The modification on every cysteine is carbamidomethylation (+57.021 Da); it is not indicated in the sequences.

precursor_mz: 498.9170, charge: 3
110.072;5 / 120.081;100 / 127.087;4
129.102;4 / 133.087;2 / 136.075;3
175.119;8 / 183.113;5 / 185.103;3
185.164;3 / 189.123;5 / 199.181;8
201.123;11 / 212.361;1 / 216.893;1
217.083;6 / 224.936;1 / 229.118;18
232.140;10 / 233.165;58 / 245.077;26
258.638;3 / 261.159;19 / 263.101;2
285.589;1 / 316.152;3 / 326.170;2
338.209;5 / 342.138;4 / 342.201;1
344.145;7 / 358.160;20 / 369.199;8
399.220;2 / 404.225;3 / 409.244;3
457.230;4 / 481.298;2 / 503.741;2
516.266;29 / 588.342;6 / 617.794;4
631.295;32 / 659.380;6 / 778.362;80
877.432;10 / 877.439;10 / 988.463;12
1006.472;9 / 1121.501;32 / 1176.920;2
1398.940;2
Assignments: 175.119 -> y1 +R | 232.140 -> y2 +G | 369.199 -> y3 +H | 185.103 -> y3 2+ | 516.266 -> y4 +F | 258.638 -> y4 2+ | 631.295 -> y5 +D | 316.152 -> y5 2+ | 778.362 -> y6 +F | 877.432 -> y7 +V | 1006.472 -> y8 +E | 503.741 -> y8 2+ | 1121.501 -> y9 +D | 617.794 -> y10 2+ +I | 261.159 -> b2 +FL | 988.463 -> y8-H2O | 233.165 -> a2 | 201.123 -> int ID-CO | 217.083 -> int DE-CO | 229.118 -> int ID | 245.077 -> int DE | 263.101 -> int FD | 342.201 -> int LID | 344.145 -> int DEV | 358.160 -> int IDE | 457.230 -> int IDEV | 110.072 -> imm H | 120.081 -> imm F
Candidates:
#1 FLIDEVFDFHGR (99%)
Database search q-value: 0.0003; Stretches of unproven order: F1-L2

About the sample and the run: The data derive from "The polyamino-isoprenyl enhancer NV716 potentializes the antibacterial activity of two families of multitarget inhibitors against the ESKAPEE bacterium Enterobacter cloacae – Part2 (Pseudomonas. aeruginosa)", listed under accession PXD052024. The material is from Pseudomonas aeruginosa BWHPSA046. The sample: strain: PAO1; material: total cell lysate; extract: streptavidin enrichment of desthiobiotin-clicked proteins. Peptides were produced with trypsin as the protease. MS/MS acquired on Q Exactive Plus. Fragments with a clear isotope pattern were recalculated as singly charged ions.